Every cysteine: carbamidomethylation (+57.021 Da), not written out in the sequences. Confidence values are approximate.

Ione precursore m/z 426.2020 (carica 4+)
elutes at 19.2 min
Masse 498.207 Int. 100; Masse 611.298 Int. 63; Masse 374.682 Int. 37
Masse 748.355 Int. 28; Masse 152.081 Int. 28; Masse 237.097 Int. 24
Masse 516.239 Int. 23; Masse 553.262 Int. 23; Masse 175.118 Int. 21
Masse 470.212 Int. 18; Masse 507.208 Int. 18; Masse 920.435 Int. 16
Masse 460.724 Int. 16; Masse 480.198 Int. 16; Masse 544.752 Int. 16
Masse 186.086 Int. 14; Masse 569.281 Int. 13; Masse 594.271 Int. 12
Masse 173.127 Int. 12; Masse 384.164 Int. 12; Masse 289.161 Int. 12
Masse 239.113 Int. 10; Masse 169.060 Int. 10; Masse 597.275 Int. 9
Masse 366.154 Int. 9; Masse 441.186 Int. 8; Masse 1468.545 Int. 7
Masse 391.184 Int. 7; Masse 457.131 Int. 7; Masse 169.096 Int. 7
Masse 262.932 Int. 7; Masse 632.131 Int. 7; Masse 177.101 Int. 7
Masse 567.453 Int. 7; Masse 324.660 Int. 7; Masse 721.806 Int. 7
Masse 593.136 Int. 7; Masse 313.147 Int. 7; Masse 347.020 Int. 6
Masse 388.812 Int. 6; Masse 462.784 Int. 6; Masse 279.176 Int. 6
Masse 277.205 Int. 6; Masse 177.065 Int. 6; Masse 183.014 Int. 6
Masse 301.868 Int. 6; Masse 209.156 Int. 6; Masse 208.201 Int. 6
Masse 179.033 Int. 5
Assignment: (+42.01)-HGFGGVGQATHGQHNR
How sure: strong
Elemental formula: C71H104N28O22
Calculated mass: 1700.7880 Da
Matched intensity: 74%
Bonds covered: 10 of 15
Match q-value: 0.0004
Source protein: Large ribosomal subunit protein uL3 (rplC, A5FMY1)
Residues: 124-139
Species: Flavobacterium johnsoniae
Measured neutral mass: 1700.779 Da
Order taken from the database: H1-G2, G7-Q8, A9-T10, G12-H14
Annotated peaks: 175.118: y1, 289.161: y2, 611.298: y5, 748.355: y6, 374.682: y6++, 920.435: y8, 460.724: y8++, 553.262: y10++, 237.097: b2, 384.164: b3, 441.186: b4, 498.207: b5, 597.275: b6, 594.271: y5-NH3, 516.239: y9-NH3++, 544.752: y10-NH3++, 366.154: b3-H2O, 480.198: b5-H2O, 152.081: a1, 470.212: a5, 569.281: a6, 186.086: int. GQ, 239.113: int. TH

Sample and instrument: The sample derives from Flavobacterium johnsoniae UW101. The study characterises the O-glycoproteome of the gliding Bacteroidota bacterium Flavobacterium johnsoniae, identifying glycosylation sites and the major glycan structure. Cells were fractionated into membrane (cell envelope), soluble and culture fluid fractions. Each fraction was separated by SDS-PAGE into 12 bands and analysed. Sample conditions: strain: UW101; material: soluble fraction; extract: SDS-PAGE gel bands, trypsin digest. Cleaved with trypsin. Instrument for these spectra: Orbitrap Fusion Lumos.